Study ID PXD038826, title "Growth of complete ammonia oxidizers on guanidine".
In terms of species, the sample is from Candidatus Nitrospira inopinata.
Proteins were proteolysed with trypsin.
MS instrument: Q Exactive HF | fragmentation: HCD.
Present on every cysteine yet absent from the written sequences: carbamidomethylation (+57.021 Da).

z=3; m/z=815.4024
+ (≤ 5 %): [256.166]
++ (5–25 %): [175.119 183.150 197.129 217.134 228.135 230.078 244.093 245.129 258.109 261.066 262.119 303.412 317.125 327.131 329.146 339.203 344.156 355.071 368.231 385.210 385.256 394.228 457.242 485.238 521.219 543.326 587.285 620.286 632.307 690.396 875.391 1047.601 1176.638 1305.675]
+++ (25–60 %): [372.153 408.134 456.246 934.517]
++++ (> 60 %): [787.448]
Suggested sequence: (+43.01)-VDNLFNETYEEIFPFGTPIR (confidence 0.90)
Modified residues: carbamylation on the N-terminus
Error: +6.5 ppm
From protein: Putative Vitamin B12 transporter BtuB (NITINOP_2550, A0A0S4L0I7)
Measured neutral mass: 2443.185 Da
Ion assignments: 175.119 -> y1; 217.134 -> internal FP-CO; 228.135 -> internal NL; 230.078 -> internal DN; 244.093 -> internal NE; 245.129 -> internal FP; 258.109 -> b2; 262.119 -> internal FN; 344.156 -> a3; 368.231 -> y3-NH3; 372.153 -> b3; 385.256 -> y3; 394.228 -> y7 2+; 457.242 -> a4; 485.238 -> b4; 543.326 -> y5; 632.307 -> b5; 690.396 -> y6; 787.448 -> y7; 875.391 -> b7; 934.517 -> y8; 1047.601 -> y9; 1176.638 -> y10; 1305.675 -> y11